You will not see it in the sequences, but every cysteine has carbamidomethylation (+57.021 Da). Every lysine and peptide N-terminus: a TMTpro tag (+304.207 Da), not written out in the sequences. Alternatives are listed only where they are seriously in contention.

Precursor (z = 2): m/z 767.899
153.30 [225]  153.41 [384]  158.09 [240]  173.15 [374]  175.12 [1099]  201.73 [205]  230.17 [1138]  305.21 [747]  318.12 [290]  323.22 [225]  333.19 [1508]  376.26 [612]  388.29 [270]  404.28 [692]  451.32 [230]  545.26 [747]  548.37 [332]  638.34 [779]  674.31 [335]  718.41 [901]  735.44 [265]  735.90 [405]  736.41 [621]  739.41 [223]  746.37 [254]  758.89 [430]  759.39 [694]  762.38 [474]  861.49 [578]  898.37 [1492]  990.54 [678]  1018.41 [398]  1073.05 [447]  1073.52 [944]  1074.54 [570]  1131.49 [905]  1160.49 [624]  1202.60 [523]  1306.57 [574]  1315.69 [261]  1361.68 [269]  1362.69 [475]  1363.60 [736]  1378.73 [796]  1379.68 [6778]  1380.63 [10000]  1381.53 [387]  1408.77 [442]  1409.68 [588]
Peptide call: VLSQEEPDSAR
Confidence: near certain
Molecular formula: C58[13C]7H108N16[15N]2O24 | Monoisotopic mass: 1533.7959 Da | Bonds covered: 5 of 10 | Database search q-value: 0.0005 | Protein match: Monocarboxylate transporter 10 (SLC16A10, Q8TF71) | Position in protein: 2-12 | Taxon: Homo sapiens | Residues whose order the peaks leave open: L2-E5, P7-D8, S9-A10
Fragment annotation: 175.12 [y1] | 333.19 [y3] | 545.26 [y5] | 674.31 [y6] | 404.28 [b1] | 861.49 [b5] | 990.54 [b6] | 1202.60 [b8] | 158.09 [y1-17] | 758.89 [precursor-18^2+] | 759.39 [precursor-17^2+] | 305.21 [intact tag]

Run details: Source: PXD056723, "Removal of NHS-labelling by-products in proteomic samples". Species listed for the study: Homo sapiens and Bos taurus. The study develops a post-labelling treatment to reverse over-labelling of serine, threonine and tyrosine residues by NHS-ester isobaric (TMT) reagents, aiming to improve identification and quantitation. A BSA/casein digest was treated with methanol, ammonium hydroxide, hydroxylamine or methylamine, and TMTpro-labelled Expi293 human cell peptides were quenched with Tris, hydroxylamine or methylamine, then pooled and phospho-enriched to test compatibility with phosphopeptides. Sample details: strain: Expi293; material: cell line tryptic peptides; treatment: Tris quench. Enzyme used for proteolysis: trypsin. Measured on Orbitrap Ascend (HCD).